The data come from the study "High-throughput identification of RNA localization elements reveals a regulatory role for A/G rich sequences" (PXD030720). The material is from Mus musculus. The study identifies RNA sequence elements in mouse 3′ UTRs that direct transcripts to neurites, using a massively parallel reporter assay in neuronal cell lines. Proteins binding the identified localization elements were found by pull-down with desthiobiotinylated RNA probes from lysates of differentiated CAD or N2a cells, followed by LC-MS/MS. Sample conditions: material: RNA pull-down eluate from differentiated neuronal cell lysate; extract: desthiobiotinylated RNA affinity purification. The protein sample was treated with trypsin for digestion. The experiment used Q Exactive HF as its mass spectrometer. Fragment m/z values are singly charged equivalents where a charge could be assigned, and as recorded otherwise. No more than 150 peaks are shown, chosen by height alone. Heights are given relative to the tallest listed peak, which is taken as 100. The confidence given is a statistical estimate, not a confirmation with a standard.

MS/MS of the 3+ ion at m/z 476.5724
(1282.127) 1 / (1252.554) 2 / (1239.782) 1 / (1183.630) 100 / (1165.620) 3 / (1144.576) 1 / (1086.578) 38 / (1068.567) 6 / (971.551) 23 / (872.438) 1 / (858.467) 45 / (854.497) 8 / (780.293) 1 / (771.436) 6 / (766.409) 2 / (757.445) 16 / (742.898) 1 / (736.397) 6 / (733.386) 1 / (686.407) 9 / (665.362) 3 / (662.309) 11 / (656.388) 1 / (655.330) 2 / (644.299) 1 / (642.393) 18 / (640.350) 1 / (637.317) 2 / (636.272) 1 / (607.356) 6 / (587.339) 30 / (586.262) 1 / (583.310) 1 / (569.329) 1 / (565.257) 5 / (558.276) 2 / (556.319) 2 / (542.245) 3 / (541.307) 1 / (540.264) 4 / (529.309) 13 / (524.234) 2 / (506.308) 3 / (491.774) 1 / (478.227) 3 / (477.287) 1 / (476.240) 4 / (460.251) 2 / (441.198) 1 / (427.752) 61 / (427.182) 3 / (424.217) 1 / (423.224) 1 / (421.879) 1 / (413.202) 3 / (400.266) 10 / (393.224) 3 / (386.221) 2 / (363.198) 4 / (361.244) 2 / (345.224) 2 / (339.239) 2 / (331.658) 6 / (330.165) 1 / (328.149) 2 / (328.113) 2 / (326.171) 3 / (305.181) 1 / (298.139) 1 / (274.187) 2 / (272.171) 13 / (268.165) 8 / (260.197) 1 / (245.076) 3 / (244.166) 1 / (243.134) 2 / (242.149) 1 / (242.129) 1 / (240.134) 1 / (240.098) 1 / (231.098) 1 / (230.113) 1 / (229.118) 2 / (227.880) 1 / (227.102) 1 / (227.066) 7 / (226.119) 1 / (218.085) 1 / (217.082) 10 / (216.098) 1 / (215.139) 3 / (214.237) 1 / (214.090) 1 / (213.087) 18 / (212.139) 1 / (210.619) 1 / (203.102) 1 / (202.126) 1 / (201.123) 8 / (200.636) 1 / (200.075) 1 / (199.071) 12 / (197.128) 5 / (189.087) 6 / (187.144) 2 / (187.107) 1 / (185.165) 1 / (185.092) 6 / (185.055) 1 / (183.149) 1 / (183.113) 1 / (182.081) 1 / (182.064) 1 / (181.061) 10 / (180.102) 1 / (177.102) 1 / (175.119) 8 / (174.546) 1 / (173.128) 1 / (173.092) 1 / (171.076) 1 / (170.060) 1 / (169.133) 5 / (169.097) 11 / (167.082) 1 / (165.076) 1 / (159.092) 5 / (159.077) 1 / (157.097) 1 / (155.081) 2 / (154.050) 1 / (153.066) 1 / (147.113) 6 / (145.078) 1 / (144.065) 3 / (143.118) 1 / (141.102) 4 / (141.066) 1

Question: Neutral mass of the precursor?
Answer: The expression (m/z − 1.00728) × 3 evaluates to 1426.695 Da.

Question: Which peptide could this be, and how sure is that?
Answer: EDPDLSELEKPR, very high, 99%

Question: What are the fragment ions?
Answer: 175.119 = y1 | 272.171 = y2 | 400.266 = y3 | 200.636 = y3(2+) | 529.309 = y4 | 642.393 = y5 | 771.436 = y6 | 386.221 = y6(2+) | 858.467 = y7 | 971.551 = y8 | 1086.578 = y9 | 1183.630 = y10 | 245.076 = b2 | 1068.567 = y9-18 | 1165.620 = y10-18 | 583.310 = y10-18(2+) | 227.066 = b2-18 | 217.082 = a2 | 173.128 = internal-LS-28 | 183.113 = internal-LS-18 | 185.092 = internal-DP-28 | 201.123 = internal-LS | 213.087 = internal-DP | 215.139 = internal-EL-28 | 229.118 = internal-DL | 243.134 = internal-EL | 326.171 = internal-PDL | 328.113 = internal-DPD | 330.165 = internal-LSE | 413.202 = internal-PDLS | 441.198 = internal-DPDL | 542.245 = internal-PDLSE | 655.330 = internal-PDLSEL | 202.126 = internal-LS isotope | 214.090 = internal-DP isotope | 218.085 = a2 isotope

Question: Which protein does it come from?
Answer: Sister chromatid cohesion protein PDS5 homolog B (Pds5b, Q4VA53), residues 1202 to 1213.

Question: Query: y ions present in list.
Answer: y1, y2, y3, y4, y5, y6, y7, y8, y9 and y10.

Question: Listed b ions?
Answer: b2.

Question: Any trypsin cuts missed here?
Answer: None.